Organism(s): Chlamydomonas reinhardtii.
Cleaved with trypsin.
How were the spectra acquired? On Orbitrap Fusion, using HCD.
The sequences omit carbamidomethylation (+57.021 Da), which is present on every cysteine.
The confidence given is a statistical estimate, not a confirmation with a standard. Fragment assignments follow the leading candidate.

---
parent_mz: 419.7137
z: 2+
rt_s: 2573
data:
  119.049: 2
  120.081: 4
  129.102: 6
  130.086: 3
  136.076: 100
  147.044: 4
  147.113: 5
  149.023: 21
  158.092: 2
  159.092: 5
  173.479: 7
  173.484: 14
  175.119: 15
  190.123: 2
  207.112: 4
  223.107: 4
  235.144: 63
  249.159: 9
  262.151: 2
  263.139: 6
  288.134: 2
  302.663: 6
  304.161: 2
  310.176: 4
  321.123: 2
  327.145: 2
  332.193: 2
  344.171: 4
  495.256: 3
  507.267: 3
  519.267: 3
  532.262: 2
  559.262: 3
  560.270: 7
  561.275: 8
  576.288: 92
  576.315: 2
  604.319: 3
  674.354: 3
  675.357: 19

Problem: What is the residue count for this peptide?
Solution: It has 7 residues.

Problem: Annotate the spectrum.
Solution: 175.119 = y1, 519.267 = y4, 576.288 = y5, 675.357 = y6, 263.139 = b2, 158.092 = y1-NH3, 344.171 = y2-NH3, 559.262 = y5-NH3, 235.144 = a2, 288.134 = internal-TW, 136.076 = imm. Y, 159.092 = imm. W

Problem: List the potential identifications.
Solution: YVGGTWR (confident)

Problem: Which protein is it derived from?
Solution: PPM-type phosphatase domain-containing protein (CHLRE_08g365632v5, A0A2K3DGU8), residues 212 to 218.

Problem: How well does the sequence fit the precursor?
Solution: Theoretical m/z 419.7139; mass error -0.6 ppm.